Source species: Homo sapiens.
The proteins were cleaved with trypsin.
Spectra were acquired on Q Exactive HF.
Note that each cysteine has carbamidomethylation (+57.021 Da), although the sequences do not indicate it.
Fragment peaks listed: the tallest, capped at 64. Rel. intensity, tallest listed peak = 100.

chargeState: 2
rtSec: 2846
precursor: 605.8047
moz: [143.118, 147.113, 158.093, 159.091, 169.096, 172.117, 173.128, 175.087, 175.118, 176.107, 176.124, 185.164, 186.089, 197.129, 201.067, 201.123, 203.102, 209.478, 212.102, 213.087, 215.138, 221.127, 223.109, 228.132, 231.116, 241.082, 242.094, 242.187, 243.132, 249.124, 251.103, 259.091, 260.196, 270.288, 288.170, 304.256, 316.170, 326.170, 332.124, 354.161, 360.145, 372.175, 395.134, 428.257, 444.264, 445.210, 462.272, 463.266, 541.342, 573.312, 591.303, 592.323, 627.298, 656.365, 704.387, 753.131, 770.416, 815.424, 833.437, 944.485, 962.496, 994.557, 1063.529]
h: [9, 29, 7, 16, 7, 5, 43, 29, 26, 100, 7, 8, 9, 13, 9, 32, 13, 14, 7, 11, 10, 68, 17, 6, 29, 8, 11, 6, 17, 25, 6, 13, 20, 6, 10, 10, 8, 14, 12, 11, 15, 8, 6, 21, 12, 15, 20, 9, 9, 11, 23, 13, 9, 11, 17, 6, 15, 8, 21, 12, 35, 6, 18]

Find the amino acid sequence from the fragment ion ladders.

The precursor m/z of 605.8047 at charge 2+ translates to a neutral mass of 1209.595 Da.

From the C-terminus, the y series, with water plus one proton (19.018) as its origin:
y1 147.113: +128.095 = K
y2 260.196: +113.083 = L/I
y? 462.272: +202.076 = a gap that fits A + M, or D + S, or T + T (order open)
y? 591.303: +129.031 = E
y? 704.387: +113.084 = L/I
y? 833.437: +129.050 = E
y? 962.496: +129.059 = E
y? 1063.529: +101.033 = T
The gap from the last y ion to the whole peptide (MH+) is 147.07, which corresponds to F

So far the sequence reads FTEELE{202.076}LK, with masses in place of the unread parts. Leu and Ile weigh the same, so both are written L.

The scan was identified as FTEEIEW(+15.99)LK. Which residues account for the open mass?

- W(+15.99): calculated 202.074, observed 202.076
The whole peptide comes to 1209.592 Da, against 1209.595 measured.

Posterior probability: 0.90
What each peak is:
mz,ion
221.127,a2
962.496,y7
147.113,y1
231.116,b2-H2O
249.124,b2
591.303,y4
833.437,y6
462.272,y3
260.196,y2
1063.529,y8
704.387,y5
159.091,Imm-W
445.210,int. IEW(+15.99)
944.485,y7-H2O
573.312,y4-H2O
815.424,y6-H2O
372.175,int. EEI
242.187,y2-H2O